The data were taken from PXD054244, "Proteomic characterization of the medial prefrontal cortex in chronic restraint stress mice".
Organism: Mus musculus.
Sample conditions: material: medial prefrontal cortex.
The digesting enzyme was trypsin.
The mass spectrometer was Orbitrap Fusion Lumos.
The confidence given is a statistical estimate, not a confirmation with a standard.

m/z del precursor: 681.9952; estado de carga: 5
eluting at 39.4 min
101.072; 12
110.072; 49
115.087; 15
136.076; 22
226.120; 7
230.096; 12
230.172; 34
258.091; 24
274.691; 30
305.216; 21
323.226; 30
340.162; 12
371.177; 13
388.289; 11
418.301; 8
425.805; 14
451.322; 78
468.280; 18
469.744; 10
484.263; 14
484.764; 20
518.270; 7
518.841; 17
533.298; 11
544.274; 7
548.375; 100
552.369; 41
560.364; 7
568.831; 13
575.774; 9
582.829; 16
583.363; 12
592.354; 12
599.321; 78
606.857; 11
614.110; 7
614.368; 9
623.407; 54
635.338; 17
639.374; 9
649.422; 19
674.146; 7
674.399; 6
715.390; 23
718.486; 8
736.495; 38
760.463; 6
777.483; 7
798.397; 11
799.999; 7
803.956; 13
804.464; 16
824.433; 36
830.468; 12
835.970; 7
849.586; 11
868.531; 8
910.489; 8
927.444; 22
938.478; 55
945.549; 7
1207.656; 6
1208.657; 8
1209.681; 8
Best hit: [+304.2071]-LK[+304.2071]GEM[+15.9949]MDLQHGSLFLK[+304.2071]TPK[+304.2071] - more likely than not / [+304.2071]-LK[+304.2071]GEMM[+15.9949]DLQHGSLFLK[+304.2071]TPK[+304.2071] - less likely
Protein: L-lactate dehydrogenase A chain (Ldha, P06151)
Location: 58-76
Organism: Mus musculus
Interpreted peaks (first sequence):
101.072	Q immonium
110.072	H immonium
274.691	y2^2
305.216	whole tag
418.301	b1
425.805	b2^2
451.322	y1
518.841	b4^2
548.375	y2
592.354	b5^2
649.422	y3
715.390	b7^2
835.970	b9^2
868.531	y10^2
Further peaks fit a co-eluting peptide: [+304.2071]-YMPQNPC[+57.0215]IIATK[+304.2071] [z=3] - y2 552.369, b2 599.321, y3 623.407, y4 736.495, b4 824.433, b5 938.478